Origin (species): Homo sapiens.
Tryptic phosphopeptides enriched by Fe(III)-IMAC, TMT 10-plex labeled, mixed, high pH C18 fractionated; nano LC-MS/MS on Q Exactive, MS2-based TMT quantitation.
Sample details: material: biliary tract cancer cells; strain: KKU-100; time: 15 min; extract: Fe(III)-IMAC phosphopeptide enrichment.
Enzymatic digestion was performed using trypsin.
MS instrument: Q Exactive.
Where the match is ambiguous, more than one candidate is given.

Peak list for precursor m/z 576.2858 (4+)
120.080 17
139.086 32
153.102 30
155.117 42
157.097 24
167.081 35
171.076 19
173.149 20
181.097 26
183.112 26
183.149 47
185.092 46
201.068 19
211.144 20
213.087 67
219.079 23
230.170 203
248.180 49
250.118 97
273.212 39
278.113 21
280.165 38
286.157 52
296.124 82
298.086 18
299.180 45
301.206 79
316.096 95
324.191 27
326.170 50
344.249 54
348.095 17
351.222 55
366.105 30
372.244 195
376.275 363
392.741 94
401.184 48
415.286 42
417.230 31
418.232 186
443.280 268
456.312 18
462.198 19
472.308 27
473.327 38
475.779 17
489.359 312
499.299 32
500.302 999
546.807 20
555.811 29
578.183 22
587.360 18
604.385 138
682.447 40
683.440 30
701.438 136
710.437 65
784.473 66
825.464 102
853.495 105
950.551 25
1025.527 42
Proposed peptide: [TMT6plex]-AAAGPLDMS[Phospho]LPST[Phospho]PDIK[TMT6plex]
Est. probability: 0.65
Lower-ranked matches: [TMT6plex]-AAAGPLDMSLPS[Phospho]T[Phospho]PDIK[TMT6plex] - 0.35
The fragments leave the site open.
Organism: Homo sapiens
Measured neutral mass: 2301.114 Da
Fragment annotation (best match): 157.097 (internal PS-28), 167.081 (internal PS-18), 183.149 (internal PL-28), 185.092 (internal PS), 211.144 (internal PL), 213.087 (internal PD), 230.170 (whole tag), 273.212 (a1), 301.206 (b1), 326.170 (internal PLD), 344.249 (a2), 348.095 (internal PST[Phospho]-18), 351.222 (y4(2+)), 366.105 (internal PST[Phospho]), 372.244 (b2), 376.275 (y1), 392.741 (y5-98(2+)), 415.286 (a3), 443.280 (b3), 472.308 (a4), 489.359 (y2), 500.302 (b4), 578.183 (internal PST[Phospho]PD), 587.360 (y3-17), 604.385 (y3), 682.447 (a6), 701.438 (y4), 710.437 (b6), 784.473 (y5-98), 825.464 (b7), 1025.527 (b9-98)